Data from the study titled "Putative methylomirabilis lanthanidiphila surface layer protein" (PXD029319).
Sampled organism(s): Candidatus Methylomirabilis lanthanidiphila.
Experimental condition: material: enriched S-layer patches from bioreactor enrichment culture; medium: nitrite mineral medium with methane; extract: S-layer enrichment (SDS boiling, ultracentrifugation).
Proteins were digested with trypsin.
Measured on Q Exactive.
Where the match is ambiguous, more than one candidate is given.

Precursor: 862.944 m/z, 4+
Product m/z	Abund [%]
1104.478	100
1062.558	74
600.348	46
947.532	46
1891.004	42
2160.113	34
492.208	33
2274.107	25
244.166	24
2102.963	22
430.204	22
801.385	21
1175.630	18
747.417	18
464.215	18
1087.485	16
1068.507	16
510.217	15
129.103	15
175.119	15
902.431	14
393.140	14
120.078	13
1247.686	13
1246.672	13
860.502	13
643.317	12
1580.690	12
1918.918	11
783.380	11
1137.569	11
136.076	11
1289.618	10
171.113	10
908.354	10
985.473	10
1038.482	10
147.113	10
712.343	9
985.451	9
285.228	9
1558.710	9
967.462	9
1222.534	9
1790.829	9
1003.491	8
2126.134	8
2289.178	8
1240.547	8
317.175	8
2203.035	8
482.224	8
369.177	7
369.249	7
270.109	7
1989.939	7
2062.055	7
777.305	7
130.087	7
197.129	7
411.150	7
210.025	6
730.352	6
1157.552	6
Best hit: RSADGGVSATTTANPGDPLQANVAIDSLFPAASVR with a sodium ion in place of a proton (+21.982 Da) (unlocalised) (90%)
Neutral mass: 3447.747 Da
Fragment annotation: 175.119 [y1+], 600.348 [y6+], 747.417 [y7+], 860.502 [y8+], 947.532 [y9+], 1062.558 [y10+], 1175.630 [y11+], 1246.672 [y12+], 2160.113 [y21+], 1137.569 [y22++], 430.204 [b4+], 643.317 [b7+], 730.352 [b8+], 801.385 [b9+], 902.431 [b10+], 1003.491 [b11+], 1289.618 [b14+], 1580.690 [b17+], 1790.829 [b19+], 1989.939 [b21+], 2203.035 [b23+], 712.343 [b8-H2O+], 783.380 [b9-H2O+], 985.473 [b11-H2O+], 1157.552 [b13-H2O+], 171.113 [int(VA)], 120.078 [immonium F], 1247.686 [y12+ isotope]